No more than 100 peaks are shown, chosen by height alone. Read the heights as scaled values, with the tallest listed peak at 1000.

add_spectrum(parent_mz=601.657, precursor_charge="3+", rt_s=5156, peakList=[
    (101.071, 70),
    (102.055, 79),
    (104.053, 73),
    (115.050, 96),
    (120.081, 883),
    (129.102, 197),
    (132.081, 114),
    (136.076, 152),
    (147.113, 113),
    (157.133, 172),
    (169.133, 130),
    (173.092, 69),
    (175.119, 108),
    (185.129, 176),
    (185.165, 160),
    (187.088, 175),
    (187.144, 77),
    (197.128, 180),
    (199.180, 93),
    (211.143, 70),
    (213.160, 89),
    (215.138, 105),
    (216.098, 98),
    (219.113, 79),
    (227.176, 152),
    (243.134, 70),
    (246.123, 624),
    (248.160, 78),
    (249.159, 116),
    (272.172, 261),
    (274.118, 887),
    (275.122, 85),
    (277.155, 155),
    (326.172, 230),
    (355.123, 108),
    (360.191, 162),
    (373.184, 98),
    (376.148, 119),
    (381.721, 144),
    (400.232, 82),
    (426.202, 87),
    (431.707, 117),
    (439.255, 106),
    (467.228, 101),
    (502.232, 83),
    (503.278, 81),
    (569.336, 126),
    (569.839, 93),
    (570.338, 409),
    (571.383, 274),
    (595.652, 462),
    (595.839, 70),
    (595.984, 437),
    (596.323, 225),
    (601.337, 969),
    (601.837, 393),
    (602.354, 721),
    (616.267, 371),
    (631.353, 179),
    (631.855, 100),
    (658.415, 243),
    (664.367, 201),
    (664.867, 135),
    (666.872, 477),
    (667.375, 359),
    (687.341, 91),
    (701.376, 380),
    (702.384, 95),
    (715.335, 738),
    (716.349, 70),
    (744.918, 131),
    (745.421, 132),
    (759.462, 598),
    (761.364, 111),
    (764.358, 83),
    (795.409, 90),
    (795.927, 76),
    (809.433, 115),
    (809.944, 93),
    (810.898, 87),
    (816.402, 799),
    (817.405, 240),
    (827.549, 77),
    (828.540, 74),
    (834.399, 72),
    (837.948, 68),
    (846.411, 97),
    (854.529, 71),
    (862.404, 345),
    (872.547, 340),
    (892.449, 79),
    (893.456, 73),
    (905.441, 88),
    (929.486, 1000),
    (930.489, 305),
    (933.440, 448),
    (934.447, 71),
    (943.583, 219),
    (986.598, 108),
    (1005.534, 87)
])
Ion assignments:
- immonium F, 120.08
- y12^2, 666.87
- precursor-18^3, 595.65
- precursor-18^3+i, 595.98
- y12^2+i, 667.38
- precursor-18^3+2i, 596.32
- y11^2, 631.35
- y6^2, 381.72
- y14^2+i, 745.42
- y14^2, 744.92
- y15^2, 809.43
- b4-17, 355.12
- y1, 175.12
- y11^2+i, 631.86
- immonium E, 102.06
- y10^2, 595.84
- a1, 101.07
- y16^2, 837.95
Leading candidate: QGEGVAATIVDLGNRFR [near certain, 99%]
Chemical formula: C77H127N25O25
Theoretical neutral mass: 1801.9435 Da
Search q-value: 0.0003
From protein: L-arabinose isomerase (araA, A0A139LS01)
Protein's organism: Bacteroides intestinalis
Likely interfering peptide: SWLDMGLQPR (2+), giving y2 272.17, b2 274.12, y3 400.23, b4 502.23, y5 570.34, y6 701.38, y7 816.40, y8 929.49

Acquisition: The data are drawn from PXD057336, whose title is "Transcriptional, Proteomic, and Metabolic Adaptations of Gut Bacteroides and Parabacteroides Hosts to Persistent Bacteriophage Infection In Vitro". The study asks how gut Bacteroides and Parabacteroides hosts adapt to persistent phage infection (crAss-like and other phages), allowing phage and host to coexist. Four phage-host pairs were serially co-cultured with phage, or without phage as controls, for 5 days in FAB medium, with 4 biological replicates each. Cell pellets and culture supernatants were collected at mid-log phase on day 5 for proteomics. Protease: trypsin. Tandem mass spectra were obtained on Orbitrap Exploris 480 by means of HCD fragmentation.